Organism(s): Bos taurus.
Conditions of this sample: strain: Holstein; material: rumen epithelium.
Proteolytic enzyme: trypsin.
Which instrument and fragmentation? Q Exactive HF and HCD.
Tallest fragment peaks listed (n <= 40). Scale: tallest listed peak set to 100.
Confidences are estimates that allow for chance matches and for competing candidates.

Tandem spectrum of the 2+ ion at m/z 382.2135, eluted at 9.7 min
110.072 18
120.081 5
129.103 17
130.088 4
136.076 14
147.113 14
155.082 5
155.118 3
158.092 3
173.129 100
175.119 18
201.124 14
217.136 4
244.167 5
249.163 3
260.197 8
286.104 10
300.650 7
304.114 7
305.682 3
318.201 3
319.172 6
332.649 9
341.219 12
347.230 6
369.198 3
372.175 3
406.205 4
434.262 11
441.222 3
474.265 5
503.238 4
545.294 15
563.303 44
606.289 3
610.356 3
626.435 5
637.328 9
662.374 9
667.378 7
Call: TVESSLK (99%)
Chemical formula: C32H58N8O13; Explained intensity: 61%; Cleavages seen: 6 of 6; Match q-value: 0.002; From protein: Keratin, type II cytoskeletal 78 (KRT78, A6QNX5); Protein's organism: Bos taurus
Assignments:
110.072 18 ?
120.081 5 ?
129.103 17 y1-H2O
130.088 4 y1-NH3
136.076 14 ?
147.113 14 y1
155.082 5 ?
155.118 3 ?
158.092 3 ?
173.129 100 a2
175.119 18 ?
201.124 14 b2
217.136 4 ?
244.167 5 ?
249.163 3 ?
260.197 8 y2
286.104 10 int. ESS-H2O
300.650 7 ?
304.114 7 int. ESS
305.682 3 ?
318.201 3 ?
319.172 6 ?
332.649 9 ?
341.219 12 ?
347.230 6 y3
369.198 3 ?
372.175 3 ?
406.205 4 ?
434.262 11 y4
441.222 3 ?
474.265 5 ?
503.238 4 ?
545.294 15 y5-H2O
563.303 44 y5
606.289 3 ?
610.356 3 ?
626.435 5 ?
637.328 9 ?
662.374 9 y6
667.378 7 ?